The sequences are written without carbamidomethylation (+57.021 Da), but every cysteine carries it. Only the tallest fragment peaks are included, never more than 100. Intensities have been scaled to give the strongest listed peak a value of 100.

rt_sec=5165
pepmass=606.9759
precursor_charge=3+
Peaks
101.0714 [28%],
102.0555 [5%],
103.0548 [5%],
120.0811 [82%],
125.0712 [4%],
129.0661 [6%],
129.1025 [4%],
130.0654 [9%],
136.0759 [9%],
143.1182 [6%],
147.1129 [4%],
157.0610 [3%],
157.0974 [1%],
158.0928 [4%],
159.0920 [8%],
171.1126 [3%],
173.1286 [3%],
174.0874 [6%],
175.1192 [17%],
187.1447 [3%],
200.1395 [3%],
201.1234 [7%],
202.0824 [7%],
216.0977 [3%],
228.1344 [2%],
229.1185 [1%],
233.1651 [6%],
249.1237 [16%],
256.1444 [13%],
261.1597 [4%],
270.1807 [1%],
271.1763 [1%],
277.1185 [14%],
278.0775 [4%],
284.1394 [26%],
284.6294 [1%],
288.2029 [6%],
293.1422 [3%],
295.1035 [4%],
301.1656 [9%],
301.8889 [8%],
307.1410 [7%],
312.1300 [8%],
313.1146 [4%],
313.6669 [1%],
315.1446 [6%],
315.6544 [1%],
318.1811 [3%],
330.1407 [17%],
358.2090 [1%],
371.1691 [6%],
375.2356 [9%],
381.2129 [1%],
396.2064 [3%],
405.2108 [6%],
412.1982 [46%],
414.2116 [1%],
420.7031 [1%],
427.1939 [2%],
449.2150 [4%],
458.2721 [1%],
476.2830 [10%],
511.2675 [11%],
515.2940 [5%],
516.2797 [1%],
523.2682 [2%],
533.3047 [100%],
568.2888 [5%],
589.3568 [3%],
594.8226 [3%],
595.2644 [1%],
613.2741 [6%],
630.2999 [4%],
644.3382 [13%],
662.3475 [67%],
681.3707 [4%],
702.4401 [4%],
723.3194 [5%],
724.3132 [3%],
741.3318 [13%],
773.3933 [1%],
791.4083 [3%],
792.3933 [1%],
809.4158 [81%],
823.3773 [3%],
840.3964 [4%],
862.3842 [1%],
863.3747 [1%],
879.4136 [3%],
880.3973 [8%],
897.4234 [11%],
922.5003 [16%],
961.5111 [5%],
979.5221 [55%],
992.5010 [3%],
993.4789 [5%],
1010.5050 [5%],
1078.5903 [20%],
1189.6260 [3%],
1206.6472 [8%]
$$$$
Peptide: NSQPWQVGLFEGTSLR, very high, 99%
Precursor mass error: -0.1 ppm | Protein match: Kallikrein-12 (KLK12, Q9UKR0) | Measured neutral mass: 1817.906 Da
Annotated peaks: [(175.1192, "y1"), (288.2029, "y2"), (375.2356, "y3"), (476.2830, "y4"), (533.3047, "y5"), (662.3475, "y6"), (809.4158, "y7"), (405.2108, "y7 2+"), (922.5003, "y8"), (979.5221, "y9"), (1078.5903, "y10"), (1206.6472, "y11"), (202.0824, "b2"), (330.1407, "b3"), (427.1939, "b4"), (613.2741, "b5"), (741.3318, "b6"), (840.3964, "b7"), (897.4234, "b8"), (1010.5050, "b9"), (158.0928, "y1-NH3"), (271.1763, "y2-NH3"), (358.2090, "y3-NH3"), (458.2721, "y4-H2O"), (515.2940, "y5-H2O"), (516.2797, "y5-NH3"), (644.3382, "y6-H2O"), (791.4083, "y7-H2O"), (792.3933, "y7-NH3"), (396.2064, "y7-H2O 2+"), (961.5111, "y9-H2O"), (1189.6260, "y11-NH3"), (594.8226, "y11-H2O 2+"), (312.1300, "b3-H2O"), (313.1146, "b3-NH3"), (595.2644, "b5-H2O"), (723.3194, "b6-H2O"), (823.3773, "b7-NH3"), (879.4136, "b8-H2O"), (880.3973, "b8-NH3"), (992.5010, "b9-H2O"), (993.4789, "b9-NH3"), (174.0874, "a2"), (129.1025, "internal VG-CO"), (143.1182, "internal GL-CO"), (157.0974, "internal VG"), (171.1126, "internal GL"), (173.1286, "internal SL-CO"), (200.1395, "internal QV-CO"), (201.1234, "internal SL"), (216.0977, "internal SQ"), (228.1344, "internal QV"), (233.1651, "internal LF-CO"), (249.1237, "internal FE-CO"), (256.1444, "internal PW-CO"), (261.1597, "internal LF"), (270.1807, "internal VGL"), (277.1185, "internal FE"), (284.1394, "internal PW"), (315.1446, "internal WQ"), (318.1811, "internal GLF"), (412.1982, "internal QPW"), (414.2116, "internal WQV"), (511.2675, "internal PWQV"), (568.2888, "internal PWQVG"), (681.3707, "internal PWQVGL"), (101.0714, "imm(Q)"), (102.0555, "imm(E)"), (120.0811, "imm(F)"), (159.0920, "imm(W)")]

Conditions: The analysed material came from Homo sapiens. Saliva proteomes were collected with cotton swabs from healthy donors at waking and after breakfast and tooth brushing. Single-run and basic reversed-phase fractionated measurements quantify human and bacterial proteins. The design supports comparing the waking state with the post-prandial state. Sample conditions: material: saliva; clinical group: healthy; fraction: 3. Proteins were digested with trypsin. MS2 fragmentation method: HCD.